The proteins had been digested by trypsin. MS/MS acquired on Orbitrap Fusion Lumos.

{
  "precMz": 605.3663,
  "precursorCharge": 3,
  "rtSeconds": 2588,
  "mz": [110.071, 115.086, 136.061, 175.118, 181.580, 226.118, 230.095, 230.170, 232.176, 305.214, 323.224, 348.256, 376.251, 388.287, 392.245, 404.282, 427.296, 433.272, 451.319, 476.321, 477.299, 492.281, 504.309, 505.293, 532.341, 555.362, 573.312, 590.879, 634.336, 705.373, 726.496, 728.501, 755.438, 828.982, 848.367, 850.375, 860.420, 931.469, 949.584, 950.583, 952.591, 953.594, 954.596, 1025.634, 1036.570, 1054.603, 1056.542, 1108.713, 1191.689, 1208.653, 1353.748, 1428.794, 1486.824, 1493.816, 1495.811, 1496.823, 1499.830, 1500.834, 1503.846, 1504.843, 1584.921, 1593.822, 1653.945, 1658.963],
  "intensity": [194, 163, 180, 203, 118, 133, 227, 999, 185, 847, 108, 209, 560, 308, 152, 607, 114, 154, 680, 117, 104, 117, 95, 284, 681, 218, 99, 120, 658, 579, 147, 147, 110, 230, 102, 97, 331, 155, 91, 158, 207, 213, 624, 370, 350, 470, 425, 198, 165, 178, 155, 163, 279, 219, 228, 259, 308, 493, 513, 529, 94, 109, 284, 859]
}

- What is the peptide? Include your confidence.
  [TMTpro]-AEEAPEK[TMTpro]K[TMTpro] (confidence 0.99)

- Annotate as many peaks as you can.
  305.21 is whole tag; 451.32 is y1; 634.34 is b3; 705.37 is b4; 376.25 is b1; 505.29 is b2; 555.36 is y4(2+); 348.26 is a1; 931.47 is b6; 590.88 is y5(2+); 477.30 is a2